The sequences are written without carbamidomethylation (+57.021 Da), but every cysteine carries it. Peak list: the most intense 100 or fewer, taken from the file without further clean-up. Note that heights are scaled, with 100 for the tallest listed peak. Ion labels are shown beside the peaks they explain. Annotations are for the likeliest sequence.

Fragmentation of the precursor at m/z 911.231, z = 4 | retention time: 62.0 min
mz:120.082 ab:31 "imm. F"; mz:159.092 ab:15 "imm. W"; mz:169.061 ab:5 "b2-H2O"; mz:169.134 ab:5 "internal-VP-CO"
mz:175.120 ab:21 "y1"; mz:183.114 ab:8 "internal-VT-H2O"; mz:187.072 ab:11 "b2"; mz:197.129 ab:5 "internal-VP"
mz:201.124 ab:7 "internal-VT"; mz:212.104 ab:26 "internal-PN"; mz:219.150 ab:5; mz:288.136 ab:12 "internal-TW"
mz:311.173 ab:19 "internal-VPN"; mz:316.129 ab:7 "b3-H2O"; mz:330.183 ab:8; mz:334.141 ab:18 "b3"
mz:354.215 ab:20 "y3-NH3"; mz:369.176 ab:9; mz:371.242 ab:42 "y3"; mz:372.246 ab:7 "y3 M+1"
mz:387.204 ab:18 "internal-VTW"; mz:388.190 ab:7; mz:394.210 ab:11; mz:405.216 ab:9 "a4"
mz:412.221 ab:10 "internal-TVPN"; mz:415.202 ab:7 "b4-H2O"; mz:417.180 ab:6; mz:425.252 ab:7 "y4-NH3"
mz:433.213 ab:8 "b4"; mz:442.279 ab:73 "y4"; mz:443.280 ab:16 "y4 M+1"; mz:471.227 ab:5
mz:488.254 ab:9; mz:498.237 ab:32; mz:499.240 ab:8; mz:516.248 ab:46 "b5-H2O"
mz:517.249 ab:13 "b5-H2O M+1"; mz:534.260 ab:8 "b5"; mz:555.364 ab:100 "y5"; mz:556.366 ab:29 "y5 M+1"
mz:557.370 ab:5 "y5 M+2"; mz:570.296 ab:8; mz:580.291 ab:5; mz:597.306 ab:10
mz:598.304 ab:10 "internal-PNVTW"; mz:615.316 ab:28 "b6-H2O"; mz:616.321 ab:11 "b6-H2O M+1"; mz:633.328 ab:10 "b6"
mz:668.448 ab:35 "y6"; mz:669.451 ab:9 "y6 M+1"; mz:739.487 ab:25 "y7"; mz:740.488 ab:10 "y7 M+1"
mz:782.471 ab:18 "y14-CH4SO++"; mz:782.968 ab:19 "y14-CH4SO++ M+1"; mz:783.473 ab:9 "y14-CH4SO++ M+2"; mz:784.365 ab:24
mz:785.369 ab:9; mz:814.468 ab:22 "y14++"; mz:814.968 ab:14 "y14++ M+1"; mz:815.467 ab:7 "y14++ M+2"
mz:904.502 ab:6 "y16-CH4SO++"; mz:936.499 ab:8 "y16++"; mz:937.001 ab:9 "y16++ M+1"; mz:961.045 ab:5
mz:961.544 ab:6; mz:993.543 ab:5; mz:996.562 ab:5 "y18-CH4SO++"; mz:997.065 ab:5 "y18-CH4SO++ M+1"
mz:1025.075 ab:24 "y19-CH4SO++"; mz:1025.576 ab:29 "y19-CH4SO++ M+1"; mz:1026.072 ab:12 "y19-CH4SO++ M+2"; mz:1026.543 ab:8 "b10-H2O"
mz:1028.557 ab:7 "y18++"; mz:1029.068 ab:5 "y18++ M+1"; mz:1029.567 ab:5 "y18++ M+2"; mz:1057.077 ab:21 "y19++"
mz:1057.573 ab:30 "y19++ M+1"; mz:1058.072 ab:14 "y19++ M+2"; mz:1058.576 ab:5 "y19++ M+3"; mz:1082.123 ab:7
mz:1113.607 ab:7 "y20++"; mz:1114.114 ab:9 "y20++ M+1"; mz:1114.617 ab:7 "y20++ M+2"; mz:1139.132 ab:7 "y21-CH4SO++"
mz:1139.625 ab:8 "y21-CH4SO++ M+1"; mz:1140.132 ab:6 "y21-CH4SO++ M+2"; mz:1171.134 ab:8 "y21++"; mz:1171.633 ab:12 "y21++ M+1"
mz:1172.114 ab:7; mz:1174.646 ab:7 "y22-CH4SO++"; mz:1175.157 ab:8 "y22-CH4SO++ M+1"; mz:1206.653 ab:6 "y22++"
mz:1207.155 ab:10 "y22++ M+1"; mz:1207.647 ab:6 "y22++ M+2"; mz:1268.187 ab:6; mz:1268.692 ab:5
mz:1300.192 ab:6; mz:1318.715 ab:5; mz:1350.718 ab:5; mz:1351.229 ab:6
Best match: EGFVTVPNVTWADIGALEDIREELTM[+15.9949]AILAPVR [firm, 99%]
Modified residues: oxidation on M26
Molecular formula: C163H261N41O51S
Monoisotopic mass: 3640.8811 Da
Matched intensity: 84%
Organism: Homo sapiens
Neutral mass: 3640.895 Da
Residues whose order the peaks leave open: E1-G2, P7-W11, A16-L17, E18-D19, I20-M26, P31-V32

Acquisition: The biological material was derived from Homo sapiens. The protein sample was treated with trypsin for digestion. Peptides were fragmented with HCD.